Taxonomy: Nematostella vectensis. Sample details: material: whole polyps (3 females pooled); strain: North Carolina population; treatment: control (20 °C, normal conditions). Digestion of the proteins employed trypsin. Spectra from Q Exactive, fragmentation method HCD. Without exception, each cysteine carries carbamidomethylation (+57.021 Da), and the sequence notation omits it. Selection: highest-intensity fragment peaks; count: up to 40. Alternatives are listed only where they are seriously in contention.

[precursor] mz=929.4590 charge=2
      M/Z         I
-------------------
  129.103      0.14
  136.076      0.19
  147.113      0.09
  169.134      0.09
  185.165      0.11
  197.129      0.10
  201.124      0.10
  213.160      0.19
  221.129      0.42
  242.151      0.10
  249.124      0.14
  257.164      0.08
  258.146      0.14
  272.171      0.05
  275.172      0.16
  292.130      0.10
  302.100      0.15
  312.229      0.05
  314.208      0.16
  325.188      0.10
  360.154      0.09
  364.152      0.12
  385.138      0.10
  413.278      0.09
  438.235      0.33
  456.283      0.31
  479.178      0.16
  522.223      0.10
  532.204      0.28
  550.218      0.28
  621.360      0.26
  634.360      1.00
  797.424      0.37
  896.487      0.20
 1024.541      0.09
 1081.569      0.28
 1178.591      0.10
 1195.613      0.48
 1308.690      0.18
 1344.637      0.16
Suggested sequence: TFDDAINGQVYPVYQK [99%]
Elemental formula: C85H124N20O27 | Precursor error: +4.8 ppm | Matched intensity: 75% | Bonds covered: 13 of 15 | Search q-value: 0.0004 | Protein: NodB homology domain-containing protein (NEMVEDRAFT_v1g140878, A7T0W4) | Organism: Nematostella vectensis | Neutral mass: 1856.903 Da | Stretches of unproven order: T1-F2, P12-V13
Annotation: y1-18 129.10, imm(Y) 136.08, y1 147.11, int. PV-28 169.13, int. PV 197.13, a2 221.13, b2 249.12, y2-17 258.15, y2 275.17, int. YQ 292.13, int. DDA 302.10, b3 364.15, y3 438.24, b4 479.18, a5 522.22, b5-18 532.20, b5 550.22, y5 634.36, y6 797.42, y7 896.49, y8 1024.54, y9 1081.57, y10-17 1178.59, y10 1195.61, y11 1308.69